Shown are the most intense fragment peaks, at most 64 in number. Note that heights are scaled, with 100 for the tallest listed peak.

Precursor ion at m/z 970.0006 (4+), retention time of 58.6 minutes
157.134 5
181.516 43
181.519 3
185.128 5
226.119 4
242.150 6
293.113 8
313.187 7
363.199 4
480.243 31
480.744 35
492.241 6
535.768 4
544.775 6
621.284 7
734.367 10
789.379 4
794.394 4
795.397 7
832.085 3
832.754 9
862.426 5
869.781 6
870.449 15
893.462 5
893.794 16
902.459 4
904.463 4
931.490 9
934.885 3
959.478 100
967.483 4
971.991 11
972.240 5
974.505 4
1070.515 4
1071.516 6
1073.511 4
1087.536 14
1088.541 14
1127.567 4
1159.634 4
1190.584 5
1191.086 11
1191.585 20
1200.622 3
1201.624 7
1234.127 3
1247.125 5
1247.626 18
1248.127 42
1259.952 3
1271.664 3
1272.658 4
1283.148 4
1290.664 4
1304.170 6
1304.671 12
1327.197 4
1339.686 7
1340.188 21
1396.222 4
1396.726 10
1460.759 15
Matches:
1. YEIGLDKLQVTEESVTGMKEELIALQPQLEESTR (prob. 90%)
Explained intensity: 46%
Precursor neutral mass: 3875.973 Da
Identified fragments:
157.134 5 ?
181.516 43 ?
181.519 3 ?
185.128 5 ?
226.119 4 ?
242.150 6 ?
293.113 8 b2
313.187 7 ALQ internal
363.199 4 y3
480.243 31 y8++
480.744 35 y8++ isotope
492.241 6 y4
535.768 4 ?
544.775 6 ?
621.284 7 y5
734.367 10 y6
789.379 4 ?
794.394 4 b14-H2O++
795.397 7 ?
832.085 3 ?
832.754 9 ?
862.426 5 y7
869.781 6 ?
870.449 15 ?
893.462 5 ?
893.794 16 ?
902.459 4 ?
904.463 4 ?
931.490 9 ?
934.885 3 ?
959.478 100 y8
967.483 4 ?
971.991 11 ?
972.240 5 ?
974.505 4 ?
1070.515 4 y9-NH3
1071.516 6 ?
1073.511 4 ?
1087.536 14 y9
1088.541 14 y9 isotope
1127.567 4 ?
1159.634 4 b10
1190.584 5 b21++
1191.086 11 b21++ isotope
1191.585 20 b21++ 2nd isotope
1200.622 3 y10
1201.624 7 ?
1234.127 3 ?
1247.125 5 b22++
1247.626 18 ?
1248.127 42 ?
1259.952 3 ?
1271.664 3 y11
1272.658 4 y11 isotope
1283.148 4 ?
1290.664 4 ?
1304.170 6 ?
1304.671 12 ?
1327.197 4 ?
1339.686 7 ?
1340.188 21 ?
1396.222 4 ?
1396.726 10 ?
1460.759 15 ?

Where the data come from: This sample is of Chlamydomonas reinhardtii origin. Recorded for this sample: strain: CC-4422 (dhc1b-3, mt+); genotype: dhc1b-3 temperature-sensitive dynein-2 heavy chain mutant; material: cilia; treatment: 34 °C for 10 hours, in situ DSSO cross-linking; medium: Tris-acetate-phosphate (TAP); extract: DSSO cross-linked peptides, size exclusion chromatography fraction; fraction: SEC B2. The sample was digested using trypsin. Acquired on Orbitrap Eclipse.